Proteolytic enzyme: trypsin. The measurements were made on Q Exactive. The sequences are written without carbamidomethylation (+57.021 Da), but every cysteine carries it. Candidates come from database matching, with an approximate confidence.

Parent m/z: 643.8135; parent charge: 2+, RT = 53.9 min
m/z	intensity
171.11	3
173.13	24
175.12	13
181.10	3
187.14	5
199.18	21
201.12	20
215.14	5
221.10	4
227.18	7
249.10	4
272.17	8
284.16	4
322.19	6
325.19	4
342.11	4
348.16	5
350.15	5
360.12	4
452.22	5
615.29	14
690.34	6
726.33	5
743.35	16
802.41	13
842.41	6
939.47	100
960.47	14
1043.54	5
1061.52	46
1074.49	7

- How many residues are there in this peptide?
  It has 10 residues.

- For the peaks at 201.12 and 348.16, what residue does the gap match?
  The gap amounts to 147.04; the matching residue is methionine (M) with oxidation at residue mass 147.04.

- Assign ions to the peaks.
  y1 at 175.12 | y3 at 452.22 | y4 at 615.29 | y5 at 743.35 | y7 at 939.47 | b2 at 201.12 | b3 at 348.16 | y5-NH3 at 726.33 | b3-CH4SO at 284.16 | a2 at 173.13 | PVQ internal at 325.19

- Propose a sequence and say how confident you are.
  SLM[Oxidation]PVQYYNR (confidence 0.99)

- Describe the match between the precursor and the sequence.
  Calculation gives m/z 643.8135, hence an error of 0.0 ppm.